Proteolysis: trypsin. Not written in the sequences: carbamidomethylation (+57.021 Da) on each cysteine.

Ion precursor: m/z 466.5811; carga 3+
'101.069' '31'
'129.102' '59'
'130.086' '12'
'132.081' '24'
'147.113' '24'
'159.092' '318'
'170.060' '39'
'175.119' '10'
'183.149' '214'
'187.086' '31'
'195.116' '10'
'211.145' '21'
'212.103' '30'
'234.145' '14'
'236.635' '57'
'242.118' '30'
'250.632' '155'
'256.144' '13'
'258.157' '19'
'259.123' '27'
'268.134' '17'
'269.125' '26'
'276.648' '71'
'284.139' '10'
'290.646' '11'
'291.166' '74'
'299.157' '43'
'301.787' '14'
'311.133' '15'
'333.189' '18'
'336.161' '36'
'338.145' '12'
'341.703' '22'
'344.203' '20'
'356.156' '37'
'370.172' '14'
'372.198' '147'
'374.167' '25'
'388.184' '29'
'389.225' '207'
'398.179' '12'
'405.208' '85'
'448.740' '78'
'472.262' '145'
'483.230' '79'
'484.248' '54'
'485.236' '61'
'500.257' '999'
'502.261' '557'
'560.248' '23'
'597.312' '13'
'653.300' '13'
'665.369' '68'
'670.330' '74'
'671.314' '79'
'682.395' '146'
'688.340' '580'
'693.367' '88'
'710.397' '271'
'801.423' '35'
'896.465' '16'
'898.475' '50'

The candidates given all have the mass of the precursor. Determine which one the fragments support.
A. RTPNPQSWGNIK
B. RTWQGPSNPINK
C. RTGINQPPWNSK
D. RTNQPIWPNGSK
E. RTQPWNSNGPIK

Chosen: D (RTNQPIWPNGSK).

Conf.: very high, 99%
Identified fragments: {"imm. Q": 101.069, "y1-H2O": 129.102, "y1-NH3": 130.086, "y1": 147.113, "imm. W": 159.092, "int(PI-CO)": 183.149, "int(PI)": 211.145, "int(PN)": 212.103, "y2": 234.145, "b4-NH3^2+": 242.118, "b4^2+": 250.632, "int(WP-CO)": 256.144, "b2": 258.157, "int(PNG)": 269.125, "int(WP)": 284.139, "b5-NH3^2+": 290.646, "y3": 291.166, "b5^2+": 299.157, "y6-NH3^2+": 336.161, "a3": 344.203, "int(PNGS)": 356.156, "b3": 372.198, "y4-NH3": 388.184, "int(WPN)": 398.179, "y4": 405.208, "b7^2+": 448.740, "a4": 472.262, "b4-NH3": 483.230, "y5-H2O": 484.248, "y5-NH3": 485.236, "b4": 500.257, "y5": 502.261, "b5": 597.312, "y6-H2O": 670.330, "y6-NH3": 671.314, "a6": 682.395, "y6": 688.340, "b6-NH3": 693.367, "b6": 710.397, "y7": 801.423, "b7": 896.465, "y8": 898.475}